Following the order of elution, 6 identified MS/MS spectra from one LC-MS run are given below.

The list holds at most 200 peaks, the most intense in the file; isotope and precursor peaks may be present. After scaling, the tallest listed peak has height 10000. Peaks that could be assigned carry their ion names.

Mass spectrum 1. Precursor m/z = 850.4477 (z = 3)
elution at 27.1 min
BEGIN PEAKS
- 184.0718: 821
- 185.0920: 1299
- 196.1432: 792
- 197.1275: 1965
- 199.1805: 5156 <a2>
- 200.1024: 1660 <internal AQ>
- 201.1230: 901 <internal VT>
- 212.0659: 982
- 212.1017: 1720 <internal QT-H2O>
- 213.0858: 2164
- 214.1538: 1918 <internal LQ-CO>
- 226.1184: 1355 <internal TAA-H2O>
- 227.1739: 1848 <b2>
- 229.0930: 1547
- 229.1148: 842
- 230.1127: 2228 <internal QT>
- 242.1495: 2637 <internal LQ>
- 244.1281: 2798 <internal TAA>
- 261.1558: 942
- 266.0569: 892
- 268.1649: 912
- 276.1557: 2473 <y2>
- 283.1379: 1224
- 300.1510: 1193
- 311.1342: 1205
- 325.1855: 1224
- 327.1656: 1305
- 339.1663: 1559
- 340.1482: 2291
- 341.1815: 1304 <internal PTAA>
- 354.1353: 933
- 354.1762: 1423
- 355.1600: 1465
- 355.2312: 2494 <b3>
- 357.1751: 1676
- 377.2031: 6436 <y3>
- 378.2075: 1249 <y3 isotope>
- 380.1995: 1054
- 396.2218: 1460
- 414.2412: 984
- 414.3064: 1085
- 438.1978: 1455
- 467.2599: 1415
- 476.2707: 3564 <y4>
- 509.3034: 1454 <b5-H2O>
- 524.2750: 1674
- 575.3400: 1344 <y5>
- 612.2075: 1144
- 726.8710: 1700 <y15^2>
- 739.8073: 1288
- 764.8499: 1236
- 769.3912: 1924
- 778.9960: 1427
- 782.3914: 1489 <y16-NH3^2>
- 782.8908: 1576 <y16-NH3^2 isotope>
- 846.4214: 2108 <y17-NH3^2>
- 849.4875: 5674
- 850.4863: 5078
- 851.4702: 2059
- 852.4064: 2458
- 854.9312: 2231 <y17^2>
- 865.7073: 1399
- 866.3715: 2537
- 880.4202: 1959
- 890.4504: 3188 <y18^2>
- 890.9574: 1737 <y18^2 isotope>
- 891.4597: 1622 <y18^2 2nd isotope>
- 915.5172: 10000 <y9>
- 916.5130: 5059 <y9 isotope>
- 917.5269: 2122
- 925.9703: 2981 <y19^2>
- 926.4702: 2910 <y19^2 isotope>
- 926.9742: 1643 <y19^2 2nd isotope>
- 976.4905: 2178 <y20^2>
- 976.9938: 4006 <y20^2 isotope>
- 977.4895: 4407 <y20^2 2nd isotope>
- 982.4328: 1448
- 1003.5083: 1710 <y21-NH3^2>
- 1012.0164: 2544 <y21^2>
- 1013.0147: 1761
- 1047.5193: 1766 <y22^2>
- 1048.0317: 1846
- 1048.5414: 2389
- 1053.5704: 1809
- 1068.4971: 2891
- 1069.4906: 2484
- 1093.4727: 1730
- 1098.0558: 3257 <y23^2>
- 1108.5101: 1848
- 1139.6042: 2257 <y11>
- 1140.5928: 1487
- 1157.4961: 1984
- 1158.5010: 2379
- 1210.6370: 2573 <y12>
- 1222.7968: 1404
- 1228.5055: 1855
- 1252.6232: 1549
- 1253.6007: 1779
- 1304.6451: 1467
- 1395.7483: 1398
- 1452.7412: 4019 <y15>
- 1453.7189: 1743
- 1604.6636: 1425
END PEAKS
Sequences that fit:
1) LLQTAATAAQQGGQASHPTAAVVTEK (confidence 99%)
Organism: Canis lupus | Neutral mass: 2548.321 Da

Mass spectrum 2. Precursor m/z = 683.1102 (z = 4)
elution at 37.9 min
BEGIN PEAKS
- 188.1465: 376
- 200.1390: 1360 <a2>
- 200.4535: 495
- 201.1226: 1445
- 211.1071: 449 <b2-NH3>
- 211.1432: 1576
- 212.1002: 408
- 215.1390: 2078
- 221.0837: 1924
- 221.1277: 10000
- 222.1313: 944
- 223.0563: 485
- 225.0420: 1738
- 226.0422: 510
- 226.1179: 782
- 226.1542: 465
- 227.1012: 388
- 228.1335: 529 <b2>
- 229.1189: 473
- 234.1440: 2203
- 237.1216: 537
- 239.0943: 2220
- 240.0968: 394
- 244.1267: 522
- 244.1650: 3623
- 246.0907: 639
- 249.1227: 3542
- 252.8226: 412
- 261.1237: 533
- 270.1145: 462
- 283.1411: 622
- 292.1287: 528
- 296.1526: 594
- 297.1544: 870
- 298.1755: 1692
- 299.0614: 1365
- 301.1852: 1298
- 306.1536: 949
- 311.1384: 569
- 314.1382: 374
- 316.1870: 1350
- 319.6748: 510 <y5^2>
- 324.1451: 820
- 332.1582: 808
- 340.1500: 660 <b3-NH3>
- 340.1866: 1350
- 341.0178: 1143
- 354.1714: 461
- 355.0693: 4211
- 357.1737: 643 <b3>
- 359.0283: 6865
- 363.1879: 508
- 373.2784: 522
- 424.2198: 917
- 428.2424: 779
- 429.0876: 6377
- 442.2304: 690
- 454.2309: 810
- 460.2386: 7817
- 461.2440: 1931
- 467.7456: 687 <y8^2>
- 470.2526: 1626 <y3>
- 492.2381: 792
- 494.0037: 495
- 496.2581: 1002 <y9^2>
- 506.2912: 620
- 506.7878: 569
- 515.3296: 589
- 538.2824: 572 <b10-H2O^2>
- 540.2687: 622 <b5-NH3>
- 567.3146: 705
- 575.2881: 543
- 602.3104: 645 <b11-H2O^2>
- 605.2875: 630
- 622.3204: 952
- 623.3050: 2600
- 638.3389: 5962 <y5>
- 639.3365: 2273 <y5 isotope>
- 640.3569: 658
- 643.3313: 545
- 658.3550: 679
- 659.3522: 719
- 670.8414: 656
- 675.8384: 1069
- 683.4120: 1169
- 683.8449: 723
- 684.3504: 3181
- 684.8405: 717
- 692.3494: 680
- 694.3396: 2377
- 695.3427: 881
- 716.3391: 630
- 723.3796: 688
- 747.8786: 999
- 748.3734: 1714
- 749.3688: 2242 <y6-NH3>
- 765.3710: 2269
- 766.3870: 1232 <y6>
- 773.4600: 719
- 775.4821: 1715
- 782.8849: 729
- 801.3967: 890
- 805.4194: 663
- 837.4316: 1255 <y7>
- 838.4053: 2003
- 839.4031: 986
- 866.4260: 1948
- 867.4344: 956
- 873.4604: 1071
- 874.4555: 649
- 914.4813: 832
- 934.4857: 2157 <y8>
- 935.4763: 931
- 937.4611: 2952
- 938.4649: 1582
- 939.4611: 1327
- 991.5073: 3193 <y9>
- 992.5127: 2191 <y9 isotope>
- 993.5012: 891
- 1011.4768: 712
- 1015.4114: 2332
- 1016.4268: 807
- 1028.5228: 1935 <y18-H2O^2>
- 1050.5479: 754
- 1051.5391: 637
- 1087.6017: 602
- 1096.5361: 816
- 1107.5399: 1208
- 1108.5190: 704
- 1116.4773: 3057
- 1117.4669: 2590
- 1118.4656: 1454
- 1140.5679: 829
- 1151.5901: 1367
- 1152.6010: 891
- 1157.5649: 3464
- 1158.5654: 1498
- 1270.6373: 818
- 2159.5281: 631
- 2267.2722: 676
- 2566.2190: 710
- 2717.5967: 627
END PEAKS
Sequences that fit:
1) QVEVTVHKGDQYQLLGPAQPAHWK (confidence 90%)
Organism: Canis lupus | Neutral mass: 2728.412 Da
Likely also present: TLTLVDTGIGM[Oxidation]TK, 2+, precursor 683.37. Ions: b2 215.1390, b3 316.1870, y6 622.3204, y9 937.4611, y10 1050.5479, y11 1151.5901

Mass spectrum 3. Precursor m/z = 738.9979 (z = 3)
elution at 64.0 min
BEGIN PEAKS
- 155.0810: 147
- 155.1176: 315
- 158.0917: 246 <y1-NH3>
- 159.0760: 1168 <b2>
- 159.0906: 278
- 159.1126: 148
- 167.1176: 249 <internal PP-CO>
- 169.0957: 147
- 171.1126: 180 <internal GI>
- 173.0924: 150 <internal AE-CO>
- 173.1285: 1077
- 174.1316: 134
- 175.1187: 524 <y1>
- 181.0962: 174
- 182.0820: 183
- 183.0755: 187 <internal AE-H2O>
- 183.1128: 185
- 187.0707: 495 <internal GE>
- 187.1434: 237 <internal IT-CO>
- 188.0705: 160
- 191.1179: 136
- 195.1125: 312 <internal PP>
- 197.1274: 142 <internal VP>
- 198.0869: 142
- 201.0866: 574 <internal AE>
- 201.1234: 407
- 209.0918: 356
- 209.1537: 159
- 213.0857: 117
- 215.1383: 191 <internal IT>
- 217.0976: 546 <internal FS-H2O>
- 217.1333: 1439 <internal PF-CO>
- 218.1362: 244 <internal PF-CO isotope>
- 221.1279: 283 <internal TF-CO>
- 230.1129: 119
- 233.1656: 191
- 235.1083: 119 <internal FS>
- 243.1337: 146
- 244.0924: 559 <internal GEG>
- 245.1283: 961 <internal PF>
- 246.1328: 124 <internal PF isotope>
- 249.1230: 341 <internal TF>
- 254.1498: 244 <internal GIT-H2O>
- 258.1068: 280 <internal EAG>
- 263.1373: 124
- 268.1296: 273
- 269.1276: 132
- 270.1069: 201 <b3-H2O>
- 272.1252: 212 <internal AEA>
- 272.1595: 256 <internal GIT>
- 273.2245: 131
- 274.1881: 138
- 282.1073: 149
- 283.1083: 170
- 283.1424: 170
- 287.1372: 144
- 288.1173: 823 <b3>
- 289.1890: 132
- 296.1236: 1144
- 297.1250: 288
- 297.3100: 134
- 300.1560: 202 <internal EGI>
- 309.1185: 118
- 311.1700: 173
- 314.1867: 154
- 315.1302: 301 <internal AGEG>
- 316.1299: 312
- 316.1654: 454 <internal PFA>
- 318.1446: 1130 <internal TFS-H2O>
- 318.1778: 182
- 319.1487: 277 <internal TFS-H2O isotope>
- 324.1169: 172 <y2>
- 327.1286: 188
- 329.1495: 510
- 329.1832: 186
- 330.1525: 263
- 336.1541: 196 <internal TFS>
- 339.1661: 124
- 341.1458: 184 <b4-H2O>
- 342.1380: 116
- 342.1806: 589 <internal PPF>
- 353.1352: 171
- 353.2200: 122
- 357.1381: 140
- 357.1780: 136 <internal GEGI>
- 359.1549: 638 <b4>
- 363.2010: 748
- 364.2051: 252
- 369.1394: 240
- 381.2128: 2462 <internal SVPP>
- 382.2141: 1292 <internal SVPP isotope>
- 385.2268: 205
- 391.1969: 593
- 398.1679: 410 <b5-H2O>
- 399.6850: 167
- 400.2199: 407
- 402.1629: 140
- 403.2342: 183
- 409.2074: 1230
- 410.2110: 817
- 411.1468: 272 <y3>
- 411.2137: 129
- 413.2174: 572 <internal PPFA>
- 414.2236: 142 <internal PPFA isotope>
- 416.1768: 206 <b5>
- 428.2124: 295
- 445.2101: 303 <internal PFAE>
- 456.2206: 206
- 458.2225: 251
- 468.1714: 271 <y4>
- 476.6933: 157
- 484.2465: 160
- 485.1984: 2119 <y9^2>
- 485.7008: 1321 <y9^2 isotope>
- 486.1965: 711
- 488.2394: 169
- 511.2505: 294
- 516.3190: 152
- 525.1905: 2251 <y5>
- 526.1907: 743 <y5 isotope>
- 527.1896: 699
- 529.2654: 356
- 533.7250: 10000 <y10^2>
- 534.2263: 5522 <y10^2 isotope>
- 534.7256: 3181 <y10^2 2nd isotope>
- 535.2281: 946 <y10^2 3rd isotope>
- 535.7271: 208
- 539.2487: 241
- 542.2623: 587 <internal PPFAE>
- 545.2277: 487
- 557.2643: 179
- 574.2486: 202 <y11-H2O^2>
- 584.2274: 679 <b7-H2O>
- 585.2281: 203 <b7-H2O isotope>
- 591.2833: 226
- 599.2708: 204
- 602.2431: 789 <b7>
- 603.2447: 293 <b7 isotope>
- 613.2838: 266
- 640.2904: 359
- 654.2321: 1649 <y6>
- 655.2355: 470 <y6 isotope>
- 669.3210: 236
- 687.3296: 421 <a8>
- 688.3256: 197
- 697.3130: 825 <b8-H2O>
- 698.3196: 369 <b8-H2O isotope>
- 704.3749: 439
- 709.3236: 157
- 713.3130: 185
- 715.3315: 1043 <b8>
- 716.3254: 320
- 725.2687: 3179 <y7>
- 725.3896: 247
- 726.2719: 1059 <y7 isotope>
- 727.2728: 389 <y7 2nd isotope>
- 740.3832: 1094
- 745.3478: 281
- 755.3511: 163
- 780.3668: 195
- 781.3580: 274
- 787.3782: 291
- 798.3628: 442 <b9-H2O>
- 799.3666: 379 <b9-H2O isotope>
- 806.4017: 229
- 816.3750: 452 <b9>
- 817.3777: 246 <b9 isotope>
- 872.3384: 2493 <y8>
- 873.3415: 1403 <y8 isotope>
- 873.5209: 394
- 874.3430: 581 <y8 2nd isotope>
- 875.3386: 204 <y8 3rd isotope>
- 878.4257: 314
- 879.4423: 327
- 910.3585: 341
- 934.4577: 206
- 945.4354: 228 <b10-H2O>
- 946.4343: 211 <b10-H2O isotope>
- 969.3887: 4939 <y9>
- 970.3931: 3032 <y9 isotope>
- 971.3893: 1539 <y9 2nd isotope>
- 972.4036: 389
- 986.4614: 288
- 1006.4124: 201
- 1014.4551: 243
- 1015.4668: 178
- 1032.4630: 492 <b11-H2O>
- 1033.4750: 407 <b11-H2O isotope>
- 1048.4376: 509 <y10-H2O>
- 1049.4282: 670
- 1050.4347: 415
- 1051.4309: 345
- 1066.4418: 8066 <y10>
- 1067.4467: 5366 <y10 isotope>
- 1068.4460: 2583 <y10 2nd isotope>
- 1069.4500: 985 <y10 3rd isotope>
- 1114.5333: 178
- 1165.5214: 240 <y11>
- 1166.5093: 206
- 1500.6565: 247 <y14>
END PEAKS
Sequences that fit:
1) SAEAGEGITFSVPPFAEGGSC[+45.9877]R (confidence 90%)
Organism: Canis lupus | Neutral mass: 2213.972 Da

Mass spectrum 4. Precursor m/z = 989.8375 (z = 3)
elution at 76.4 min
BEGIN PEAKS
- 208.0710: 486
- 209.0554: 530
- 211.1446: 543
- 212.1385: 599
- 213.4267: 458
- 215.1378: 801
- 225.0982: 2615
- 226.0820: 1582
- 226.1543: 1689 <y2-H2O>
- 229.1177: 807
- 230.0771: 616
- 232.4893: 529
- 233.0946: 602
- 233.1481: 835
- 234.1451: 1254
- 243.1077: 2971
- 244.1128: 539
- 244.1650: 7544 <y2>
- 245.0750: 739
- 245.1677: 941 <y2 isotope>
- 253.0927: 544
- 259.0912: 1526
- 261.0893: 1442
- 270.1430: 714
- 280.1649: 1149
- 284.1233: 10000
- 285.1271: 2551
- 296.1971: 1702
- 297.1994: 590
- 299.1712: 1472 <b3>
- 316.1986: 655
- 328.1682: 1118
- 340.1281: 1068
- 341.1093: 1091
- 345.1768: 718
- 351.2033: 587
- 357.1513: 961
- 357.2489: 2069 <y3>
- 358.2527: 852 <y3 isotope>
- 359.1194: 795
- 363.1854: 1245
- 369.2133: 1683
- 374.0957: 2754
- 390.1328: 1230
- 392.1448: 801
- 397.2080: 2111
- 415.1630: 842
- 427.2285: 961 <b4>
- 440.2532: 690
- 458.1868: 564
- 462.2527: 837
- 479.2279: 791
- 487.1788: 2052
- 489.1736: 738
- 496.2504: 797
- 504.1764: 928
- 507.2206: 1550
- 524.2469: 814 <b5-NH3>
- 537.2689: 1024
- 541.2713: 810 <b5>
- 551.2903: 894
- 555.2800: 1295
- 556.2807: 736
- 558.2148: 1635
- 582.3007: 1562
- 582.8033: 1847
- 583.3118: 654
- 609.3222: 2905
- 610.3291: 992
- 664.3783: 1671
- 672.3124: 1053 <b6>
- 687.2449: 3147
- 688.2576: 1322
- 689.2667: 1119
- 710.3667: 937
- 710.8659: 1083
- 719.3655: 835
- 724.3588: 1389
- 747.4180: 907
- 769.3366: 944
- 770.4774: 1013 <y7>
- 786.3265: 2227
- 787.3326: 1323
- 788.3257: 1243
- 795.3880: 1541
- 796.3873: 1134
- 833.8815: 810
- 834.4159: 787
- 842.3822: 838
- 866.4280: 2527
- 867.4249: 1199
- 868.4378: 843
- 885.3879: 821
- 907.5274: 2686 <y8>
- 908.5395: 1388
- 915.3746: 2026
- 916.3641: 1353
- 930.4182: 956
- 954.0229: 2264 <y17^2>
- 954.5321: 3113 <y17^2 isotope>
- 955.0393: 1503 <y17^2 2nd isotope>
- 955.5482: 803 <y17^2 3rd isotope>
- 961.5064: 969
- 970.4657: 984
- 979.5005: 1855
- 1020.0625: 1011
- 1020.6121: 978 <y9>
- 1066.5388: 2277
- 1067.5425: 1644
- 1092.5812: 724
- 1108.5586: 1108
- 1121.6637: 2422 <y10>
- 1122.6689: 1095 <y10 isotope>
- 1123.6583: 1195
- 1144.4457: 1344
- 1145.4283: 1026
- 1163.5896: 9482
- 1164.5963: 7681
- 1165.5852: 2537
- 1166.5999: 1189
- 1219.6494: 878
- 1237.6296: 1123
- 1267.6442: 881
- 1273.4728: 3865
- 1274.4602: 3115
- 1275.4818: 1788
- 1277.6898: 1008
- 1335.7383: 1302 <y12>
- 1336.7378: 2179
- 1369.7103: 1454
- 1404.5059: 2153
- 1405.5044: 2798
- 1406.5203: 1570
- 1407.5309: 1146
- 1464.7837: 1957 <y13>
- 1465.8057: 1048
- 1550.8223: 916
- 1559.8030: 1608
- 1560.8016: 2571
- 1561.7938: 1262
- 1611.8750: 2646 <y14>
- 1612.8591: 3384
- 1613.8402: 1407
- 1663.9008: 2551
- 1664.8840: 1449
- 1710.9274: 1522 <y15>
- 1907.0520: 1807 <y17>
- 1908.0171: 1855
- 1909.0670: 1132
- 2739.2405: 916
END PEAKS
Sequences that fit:
1) ALNQNMEEMPVVFEDVTLHQATILPK (confidence 99%)
Neutral mass: 2966.491 Da

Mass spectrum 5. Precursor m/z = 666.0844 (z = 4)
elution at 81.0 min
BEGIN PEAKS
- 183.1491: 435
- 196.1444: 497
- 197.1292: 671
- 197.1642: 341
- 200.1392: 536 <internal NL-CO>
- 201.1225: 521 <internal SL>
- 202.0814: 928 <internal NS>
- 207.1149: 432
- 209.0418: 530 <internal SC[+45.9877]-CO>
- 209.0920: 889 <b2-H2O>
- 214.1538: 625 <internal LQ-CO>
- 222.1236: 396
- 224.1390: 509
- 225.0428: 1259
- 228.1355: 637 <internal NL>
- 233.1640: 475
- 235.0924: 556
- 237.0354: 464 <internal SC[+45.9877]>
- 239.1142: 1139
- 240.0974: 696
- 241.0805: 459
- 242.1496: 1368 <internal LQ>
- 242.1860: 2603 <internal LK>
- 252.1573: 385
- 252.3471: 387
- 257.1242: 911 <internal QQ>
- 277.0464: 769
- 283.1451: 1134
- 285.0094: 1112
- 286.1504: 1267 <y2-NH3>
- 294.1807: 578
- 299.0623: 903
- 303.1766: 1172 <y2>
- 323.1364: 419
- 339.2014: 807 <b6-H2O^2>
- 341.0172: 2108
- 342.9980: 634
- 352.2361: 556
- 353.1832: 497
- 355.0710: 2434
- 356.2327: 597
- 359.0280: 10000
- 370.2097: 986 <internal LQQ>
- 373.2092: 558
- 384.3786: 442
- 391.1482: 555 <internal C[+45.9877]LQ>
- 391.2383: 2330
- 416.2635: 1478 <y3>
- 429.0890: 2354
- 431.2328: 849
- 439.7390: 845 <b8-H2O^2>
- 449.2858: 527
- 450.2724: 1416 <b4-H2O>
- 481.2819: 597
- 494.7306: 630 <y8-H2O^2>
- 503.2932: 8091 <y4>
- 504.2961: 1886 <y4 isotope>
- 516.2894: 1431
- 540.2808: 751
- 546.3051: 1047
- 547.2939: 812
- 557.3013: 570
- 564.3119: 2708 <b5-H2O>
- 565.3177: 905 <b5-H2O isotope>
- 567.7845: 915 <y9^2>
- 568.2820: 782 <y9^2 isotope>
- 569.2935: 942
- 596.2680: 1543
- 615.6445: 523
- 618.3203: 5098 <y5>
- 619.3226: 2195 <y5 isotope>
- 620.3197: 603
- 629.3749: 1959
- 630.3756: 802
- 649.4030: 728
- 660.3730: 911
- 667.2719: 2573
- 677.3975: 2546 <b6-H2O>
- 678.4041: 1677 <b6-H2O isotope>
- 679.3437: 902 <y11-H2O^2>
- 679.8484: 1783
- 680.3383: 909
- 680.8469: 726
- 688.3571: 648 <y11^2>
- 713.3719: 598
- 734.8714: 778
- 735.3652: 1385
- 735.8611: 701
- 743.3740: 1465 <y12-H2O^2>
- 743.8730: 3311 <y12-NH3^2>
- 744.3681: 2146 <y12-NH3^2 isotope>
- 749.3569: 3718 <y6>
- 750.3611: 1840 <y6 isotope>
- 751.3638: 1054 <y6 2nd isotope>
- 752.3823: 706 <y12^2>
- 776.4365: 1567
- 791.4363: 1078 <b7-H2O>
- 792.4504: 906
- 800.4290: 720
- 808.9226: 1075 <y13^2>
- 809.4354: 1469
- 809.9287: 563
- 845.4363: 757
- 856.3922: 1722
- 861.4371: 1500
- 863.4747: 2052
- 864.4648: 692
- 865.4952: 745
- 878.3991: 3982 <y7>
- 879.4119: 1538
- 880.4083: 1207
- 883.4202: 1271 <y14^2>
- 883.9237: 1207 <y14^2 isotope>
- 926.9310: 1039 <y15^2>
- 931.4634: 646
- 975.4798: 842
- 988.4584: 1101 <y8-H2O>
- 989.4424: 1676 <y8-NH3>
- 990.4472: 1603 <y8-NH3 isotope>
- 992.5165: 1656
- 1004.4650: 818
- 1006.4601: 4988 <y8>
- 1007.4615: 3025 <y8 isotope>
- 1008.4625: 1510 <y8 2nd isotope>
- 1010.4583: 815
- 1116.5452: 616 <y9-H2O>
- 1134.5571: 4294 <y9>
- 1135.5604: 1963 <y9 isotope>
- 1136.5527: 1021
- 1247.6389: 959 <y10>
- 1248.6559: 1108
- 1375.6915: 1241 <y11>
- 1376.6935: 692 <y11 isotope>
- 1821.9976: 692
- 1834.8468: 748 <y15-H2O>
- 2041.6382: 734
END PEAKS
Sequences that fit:
1) EPLKNLNSC[+45.9877]LQQLKQEMDSLQR (confidence 90%)
Organism: Canis lupus | Neutral mass: 2660.308 Da

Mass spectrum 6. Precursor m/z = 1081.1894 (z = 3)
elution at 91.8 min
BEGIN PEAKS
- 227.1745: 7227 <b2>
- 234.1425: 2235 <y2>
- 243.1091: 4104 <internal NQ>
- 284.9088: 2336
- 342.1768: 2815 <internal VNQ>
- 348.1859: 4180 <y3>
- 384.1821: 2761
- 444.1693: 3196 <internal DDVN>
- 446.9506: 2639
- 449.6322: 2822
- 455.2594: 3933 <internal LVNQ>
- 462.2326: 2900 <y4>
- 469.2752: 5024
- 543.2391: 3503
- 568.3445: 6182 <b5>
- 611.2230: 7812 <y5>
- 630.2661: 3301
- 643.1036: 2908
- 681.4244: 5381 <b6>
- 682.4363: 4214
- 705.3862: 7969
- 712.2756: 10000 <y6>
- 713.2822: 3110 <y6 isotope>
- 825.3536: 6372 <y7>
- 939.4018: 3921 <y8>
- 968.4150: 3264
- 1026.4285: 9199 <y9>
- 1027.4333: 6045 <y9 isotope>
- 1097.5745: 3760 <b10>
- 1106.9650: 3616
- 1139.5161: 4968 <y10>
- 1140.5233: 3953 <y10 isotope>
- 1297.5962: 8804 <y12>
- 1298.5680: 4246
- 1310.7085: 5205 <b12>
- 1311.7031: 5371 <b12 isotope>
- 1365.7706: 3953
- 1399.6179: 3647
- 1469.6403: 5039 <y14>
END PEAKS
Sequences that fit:
1) ILVNQLSVDDVNVLTC[+45.9877]ATGTLSNLTC[+45.9877]NNSK (confidence 90%)
Neutral mass: 3240.546 Da

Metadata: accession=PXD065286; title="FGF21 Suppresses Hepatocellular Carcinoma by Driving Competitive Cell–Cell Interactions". Sample: Canis lupus familiaris. The study asks how oncogenic hepatocytes trigger cell competition through FGF21, and whether S-nitrosylation of ASK1 drives this. This proteomics run maps S-nitrosylated cysteines on FLAG-tagged canine ASK1 from MDCK cells after tetracycline-induced Scrib knockdown. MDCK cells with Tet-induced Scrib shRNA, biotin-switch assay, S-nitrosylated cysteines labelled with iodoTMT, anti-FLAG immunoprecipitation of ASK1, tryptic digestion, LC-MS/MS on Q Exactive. Sample details: strain: MDCK; material: cells; genotype: FLAG-tagged ASK1 stable expression with tetracycline-inducible Scrib shRNA; extract: biotin switch, anti-FLAG immunoprecipitation of ASK1, trypsin digest. Cleaved with trypsin. Measurements were performed with Q Exactive as the instrument.